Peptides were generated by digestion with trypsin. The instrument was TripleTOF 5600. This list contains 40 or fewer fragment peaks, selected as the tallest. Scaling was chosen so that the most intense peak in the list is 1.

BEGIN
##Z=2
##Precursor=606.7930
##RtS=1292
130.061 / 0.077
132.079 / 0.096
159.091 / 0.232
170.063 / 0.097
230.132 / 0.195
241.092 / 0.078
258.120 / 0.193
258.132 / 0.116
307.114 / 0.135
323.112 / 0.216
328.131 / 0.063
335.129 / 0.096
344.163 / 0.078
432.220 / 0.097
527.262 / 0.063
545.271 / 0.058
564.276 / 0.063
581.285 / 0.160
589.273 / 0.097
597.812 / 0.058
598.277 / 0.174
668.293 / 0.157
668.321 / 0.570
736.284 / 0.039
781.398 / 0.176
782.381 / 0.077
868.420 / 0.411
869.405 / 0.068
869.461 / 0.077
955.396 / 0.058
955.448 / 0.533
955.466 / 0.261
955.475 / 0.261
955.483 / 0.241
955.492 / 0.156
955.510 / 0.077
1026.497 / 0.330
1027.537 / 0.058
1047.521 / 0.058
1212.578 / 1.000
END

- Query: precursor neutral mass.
  The expression (m/z − 1.00728) × 2 evaluates to 1211.571 Da.

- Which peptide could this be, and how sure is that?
  WASSISGYWR
Confidence: 99%
Next best: none

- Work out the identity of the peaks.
  y4 at 581.285, y5 at 668.321, y6 at 781.398, y7 at 868.420, y8 at 955.466, y9 at 1026.497, b2 at 258.120, b5 at 545.271, b5-H2O at 527.262, a2 at 230.132, prec-NH3^2 at 598.277, prec at 1212.578, Imm-W at 159.091

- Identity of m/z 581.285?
  The signal at m/z 581.285 is annotated y4: the last 4 residues (GYWR), charge 1+.